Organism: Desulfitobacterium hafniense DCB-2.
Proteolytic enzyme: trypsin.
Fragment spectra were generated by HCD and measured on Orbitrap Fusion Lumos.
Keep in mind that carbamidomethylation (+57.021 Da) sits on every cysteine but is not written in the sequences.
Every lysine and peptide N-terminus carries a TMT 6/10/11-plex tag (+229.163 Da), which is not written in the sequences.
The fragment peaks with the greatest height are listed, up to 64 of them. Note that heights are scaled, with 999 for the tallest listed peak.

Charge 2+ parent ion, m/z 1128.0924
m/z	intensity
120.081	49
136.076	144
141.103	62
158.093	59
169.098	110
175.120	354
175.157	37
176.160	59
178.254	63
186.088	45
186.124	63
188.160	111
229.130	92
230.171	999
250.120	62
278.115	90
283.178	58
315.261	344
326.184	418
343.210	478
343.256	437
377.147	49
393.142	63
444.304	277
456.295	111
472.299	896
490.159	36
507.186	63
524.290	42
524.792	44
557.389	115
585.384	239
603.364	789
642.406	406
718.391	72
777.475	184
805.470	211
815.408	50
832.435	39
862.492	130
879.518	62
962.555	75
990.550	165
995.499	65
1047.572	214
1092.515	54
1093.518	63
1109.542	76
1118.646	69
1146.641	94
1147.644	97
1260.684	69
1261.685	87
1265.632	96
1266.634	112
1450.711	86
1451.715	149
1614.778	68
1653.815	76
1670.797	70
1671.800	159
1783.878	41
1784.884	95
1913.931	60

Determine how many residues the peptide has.
Residues: 18.

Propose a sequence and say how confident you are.
LELGYGQGVNYNDFIPAR, confident, 99%

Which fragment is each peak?
120.081 = immonium F, 136.076 = immonium Y, 141.103 = internal-PA-CO, 158.093 = y1-NH3, 169.098 = internal-PA, 175.120 = y1, 186.088 = internal-GQ, 229.130 = y2-NH3, 230.171 = whole tag, 250.120 = internal-NY-CO, 278.115 = internal-NY, 315.261 = a1, 326.184 = y3-NH3, 343.210 = y3, 343.256 = b1, 377.147 = internal-NDF, 393.142 = internal-YND, 444.304 = a2, 456.295 = y4, 472.299 = b2, 507.186 = internal-NYND, 557.389 = a3, 585.384 = b3, 603.364 = y5, 642.406 = b4, 718.391 = y6, 777.475 = a5, 805.470 = b5, 815.408 = y7-NH3, 832.435 = y7, 862.492 = b6, 962.555 = a7, 990.550 = b7, 995.499 = y8, 1047.572 = b8, 1092.515 = y9-NH3, 1093.518 = y9-NH3 13C, 1109.542 = y9, 1118.646 = a9, 1146.641 = b9, 1147.644 = b9 13C, 1260.684 = b10, 1261.685 = b10 13C, 1265.632 = y11, 1266.634 = y11 13C, 1450.711 = y13, 1451.715 = y13 13C, 1670.797 = y15, 1783.878 = y16

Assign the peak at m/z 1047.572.
Identity of m/z 1047.572: b8 - the first 8 residues (LELGYGQG), charge 1+.

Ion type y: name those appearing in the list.
y1, y3, y4, y5, y6, y7, y8, y9, y11, y13, y15 and y16.

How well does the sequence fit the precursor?
Expected m/z 1128.0865; deviation +5.2 ppm.